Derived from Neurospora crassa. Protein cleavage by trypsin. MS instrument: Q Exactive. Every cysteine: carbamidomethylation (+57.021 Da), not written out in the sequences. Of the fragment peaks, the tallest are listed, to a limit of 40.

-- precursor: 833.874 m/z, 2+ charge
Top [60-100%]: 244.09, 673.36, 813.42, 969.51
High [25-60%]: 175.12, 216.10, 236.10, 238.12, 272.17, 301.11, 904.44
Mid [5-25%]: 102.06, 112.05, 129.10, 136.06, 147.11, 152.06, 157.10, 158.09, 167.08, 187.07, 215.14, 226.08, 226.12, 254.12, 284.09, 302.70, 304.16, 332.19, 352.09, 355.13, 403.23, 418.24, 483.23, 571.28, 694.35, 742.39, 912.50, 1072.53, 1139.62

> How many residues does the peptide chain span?
It has 17 residues.

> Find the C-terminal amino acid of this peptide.
Arginine, written R.

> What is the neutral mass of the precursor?
First m/z − 1.00728, then × 2: 1665.733 Da.

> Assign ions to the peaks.
175.12: y1 | 418.24: y4 | 673.36: y7 | 244.09: b2 | 301.11: b3 | 158.09: y1-NH3 | 742.39: y8-H3PO4 | 813.42: y9-H3PO4 | 969.51: y11-H3PO4 | 1139.62: y13-H3PO4 | 226.08: b2-H2O | 284.09: b3-NH3 | 216.10: a2 | 129.10: int(GV-CO) | 157.10: int(GV) | 187.07: int(EG) | 102.06: imm. E

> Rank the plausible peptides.
NEGEGLGVAS[+79.9663]PGTTAAR
Estimated confidence: 99%